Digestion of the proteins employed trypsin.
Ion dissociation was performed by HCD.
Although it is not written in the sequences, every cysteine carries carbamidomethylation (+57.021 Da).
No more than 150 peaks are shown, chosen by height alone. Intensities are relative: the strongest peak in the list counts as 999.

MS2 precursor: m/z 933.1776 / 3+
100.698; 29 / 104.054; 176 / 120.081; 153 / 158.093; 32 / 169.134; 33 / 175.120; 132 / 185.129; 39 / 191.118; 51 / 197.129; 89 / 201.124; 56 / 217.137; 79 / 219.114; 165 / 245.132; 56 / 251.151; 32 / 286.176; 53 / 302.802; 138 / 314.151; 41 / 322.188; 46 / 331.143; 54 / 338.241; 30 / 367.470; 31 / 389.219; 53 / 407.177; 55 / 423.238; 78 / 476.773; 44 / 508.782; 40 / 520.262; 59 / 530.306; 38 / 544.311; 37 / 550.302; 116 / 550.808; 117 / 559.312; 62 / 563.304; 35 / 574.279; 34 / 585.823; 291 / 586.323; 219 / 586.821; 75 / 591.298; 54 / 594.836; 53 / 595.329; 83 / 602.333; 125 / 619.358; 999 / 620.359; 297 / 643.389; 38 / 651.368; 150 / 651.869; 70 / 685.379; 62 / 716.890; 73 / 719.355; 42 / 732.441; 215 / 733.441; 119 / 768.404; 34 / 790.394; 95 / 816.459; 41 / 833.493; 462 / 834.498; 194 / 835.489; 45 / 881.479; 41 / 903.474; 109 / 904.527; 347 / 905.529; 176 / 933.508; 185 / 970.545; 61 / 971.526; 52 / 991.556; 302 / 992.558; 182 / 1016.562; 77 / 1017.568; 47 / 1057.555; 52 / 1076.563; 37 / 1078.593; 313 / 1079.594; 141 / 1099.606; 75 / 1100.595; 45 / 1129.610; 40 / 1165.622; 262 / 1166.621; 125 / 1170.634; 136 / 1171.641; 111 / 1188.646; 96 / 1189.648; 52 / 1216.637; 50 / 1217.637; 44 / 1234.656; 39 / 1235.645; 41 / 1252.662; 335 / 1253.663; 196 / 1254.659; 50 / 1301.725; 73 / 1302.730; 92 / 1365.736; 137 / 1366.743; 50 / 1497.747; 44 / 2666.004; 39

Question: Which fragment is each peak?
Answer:
104.054  imm(M)
120.081  imm(F)
158.093  y1-NH3
169.134  internal PV-CO
175.120  y1
185.129  internal AL
191.118  a2
197.129  internal PV
201.124  internal IS
217.137  internal LM-CO
219.114  b2
245.132  internal LM
286.176  internal LTA
322.188  y2
331.143  internal MAQ
389.219  b4
423.238  y3
520.262  b5
563.304  a6
591.298  b6
602.333  y5-NH3
619.358  y5
620.359  y5 isotope
719.355  b7
732.441  y6
733.441  y6 isotope
790.394  b8
816.459  y7-NH3
833.493  y7
834.498  y7 isotope
903.474  b9
904.527  y8
905.529  y8 isotope
991.556  y9
992.558  y9 isotope
1016.562  b10
1017.568  b10 isotope
1078.593  y10
1079.594  y10 isotope
1099.606  b11-H2O
1100.595  b11-NH3
1165.622  y11
1166.621  y11 isotope
1170.634  b12-H2O
1171.641  b12-H2O isotope
1188.646  b12
1189.648  b12 isotope
1234.656  y12-H2O
1252.662  y12
1253.663  y12 isotope
1254.659  y12 2nd isotope
1301.725  b13
1302.730  b13 isotope
1365.736  y13
1366.743  y13 isotope

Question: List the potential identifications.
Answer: FALGMAQALLTALMISSSSATLPVTFR, 99%

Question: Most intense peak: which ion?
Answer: The peak at m/z 619.358 is assigned to y5, which represents the last 5 residues (PVTFR), charge 1+.

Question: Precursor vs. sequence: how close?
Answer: Computed m/z 933.1712, giving +6.8 ppm error.

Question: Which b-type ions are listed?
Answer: b2, b4, b5, b6, b7, b8, b9, b10, b12 and b13.